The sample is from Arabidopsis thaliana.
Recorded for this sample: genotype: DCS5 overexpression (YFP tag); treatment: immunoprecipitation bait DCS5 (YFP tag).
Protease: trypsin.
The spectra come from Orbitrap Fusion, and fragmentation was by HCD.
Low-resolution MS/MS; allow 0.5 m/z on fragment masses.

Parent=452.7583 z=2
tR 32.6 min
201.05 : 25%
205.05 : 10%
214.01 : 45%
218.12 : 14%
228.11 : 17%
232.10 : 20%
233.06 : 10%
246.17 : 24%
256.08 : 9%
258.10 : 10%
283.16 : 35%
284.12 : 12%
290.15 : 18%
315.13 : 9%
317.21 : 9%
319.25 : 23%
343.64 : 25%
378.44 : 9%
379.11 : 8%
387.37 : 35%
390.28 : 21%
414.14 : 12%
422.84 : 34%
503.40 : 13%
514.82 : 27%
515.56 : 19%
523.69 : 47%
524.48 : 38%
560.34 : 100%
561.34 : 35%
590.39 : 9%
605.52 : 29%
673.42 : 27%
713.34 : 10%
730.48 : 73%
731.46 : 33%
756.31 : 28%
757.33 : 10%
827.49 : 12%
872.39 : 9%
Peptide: SSGLGLATAK
P(correct): 0.99
Modified residues: none
Chemical formula: C38H69N11O14
Share of listed intensity explained: 43%
Bond coverage: 7 of 9
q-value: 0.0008
Cleavage: one end was not made by the enzyme
Stretches of unproven order: A9-K10
Interpreted peaks:
201.05 : 25% (unassigned)
205.05 : 10% (unassigned)
214.01 : 45% (b(3)-H2O)
218.12 : 14% (y(2))
228.11 : 17% (unassigned)
232.10 : 20% (b(3))
233.06 : 10% (unassigned)
246.17 : 24% (unassigned)
256.08 : 9% (unassigned)
258.10 : 10% (unassigned)
283.16 : 35% (unassigned)
284.12 : 12% (unassigned)
290.15 : 18% (unassigned)
315.13 : 9% (unassigned)
317.21 : 9% (a(4))
319.25 : 23% (y(3))
343.64 : 25% (unassigned)
378.44 : 9% (unassigned)
379.11 : 8% (unassigned)
387.37 : 35% (unassigned)
390.28 : 21% (y(4))
414.14 : 12% (unassigned)
422.84 : 34% (unassigned)
503.40 : 13% (y(5))
514.82 : 27% (unassigned)
515.56 : 19% (unassigned)
523.69 : 47% (unassigned)
524.48 : 38% (unassigned)
560.34 : 100% (y(6))
561.34 : 35% (y(6)+i)
590.39 : 9% (unassigned)
605.52 : 29% (unassigned)
673.42 : 27% (y(7))
713.34 : 10% (unassigned)
730.48 : 73% (y(8))
731.46 : 33% (y(8)+i)
756.31 : 28% (unassigned)
757.33 : 10% (unassigned)
827.49 : 12% (unassigned)
872.39 : 9% (unassigned)